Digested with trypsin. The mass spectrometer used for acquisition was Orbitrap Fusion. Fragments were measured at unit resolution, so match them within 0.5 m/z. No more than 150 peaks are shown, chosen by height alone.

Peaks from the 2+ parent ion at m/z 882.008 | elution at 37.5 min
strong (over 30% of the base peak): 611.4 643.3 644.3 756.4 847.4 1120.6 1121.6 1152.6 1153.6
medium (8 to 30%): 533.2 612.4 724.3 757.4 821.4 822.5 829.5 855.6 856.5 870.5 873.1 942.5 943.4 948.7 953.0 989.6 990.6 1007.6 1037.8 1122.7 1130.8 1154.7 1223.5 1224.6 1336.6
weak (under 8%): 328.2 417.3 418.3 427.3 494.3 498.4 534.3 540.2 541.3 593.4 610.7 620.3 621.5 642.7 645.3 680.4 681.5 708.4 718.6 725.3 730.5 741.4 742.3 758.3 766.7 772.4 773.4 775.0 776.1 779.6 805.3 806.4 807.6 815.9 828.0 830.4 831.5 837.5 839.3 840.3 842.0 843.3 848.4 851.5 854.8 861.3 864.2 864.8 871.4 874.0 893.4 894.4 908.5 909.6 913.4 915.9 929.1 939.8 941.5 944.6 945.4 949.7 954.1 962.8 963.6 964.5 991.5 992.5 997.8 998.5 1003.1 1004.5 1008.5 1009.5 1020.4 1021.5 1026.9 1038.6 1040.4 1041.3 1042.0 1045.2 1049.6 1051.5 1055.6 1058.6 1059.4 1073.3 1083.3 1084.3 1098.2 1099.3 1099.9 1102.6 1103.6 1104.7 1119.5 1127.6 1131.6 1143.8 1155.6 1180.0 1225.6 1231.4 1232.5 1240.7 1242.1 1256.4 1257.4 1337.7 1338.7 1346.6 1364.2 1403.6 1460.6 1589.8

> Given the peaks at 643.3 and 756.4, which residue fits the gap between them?
Gap: 113.1 | Match: leucine or isoleucine (L/I) | Residue mass: 113.1

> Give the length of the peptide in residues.
Peptide length = 16 residues.

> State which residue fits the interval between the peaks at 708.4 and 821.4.
The difference is 113.0, which corresponds to leucine or isoleucine (L/I), residue mass 113.1.

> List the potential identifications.
1. DVLVLAPLSVLPENQR	very high

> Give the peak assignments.
417.3	y3 +NQR
643.3	y5 +PE
756.4	y6 +L
855.6	y7 +V
942.5	y8 +S
1055.6	y9 +L
1152.6	y10 +P
1223.5	y11 +A
1336.6	y12 +L
328.2	b3 +DVL
540.2	b5 +VL
611.4	b6 +A
708.4	b7 +P
821.4	b8 +L
908.5	b9 +S
1007.6	b10 +V
1120.6	b11 +L
837.5	y7-H2O
593.4	b6-H2O
989.6	b10-H2O
1102.6	b11-H2O
680.4	a7
873.1	precursor-H2O^2
612.4	b6 13C
644.3	y5 13C
757.4	y6 13C
856.5	y7 13C
909.6	b9 13C
990.6	b10-H2O 13C
1008.5	b10 13C
1121.6	b11 13C
1153.6	y10 13C
1224.6	y11 13C
1337.7	y12 13C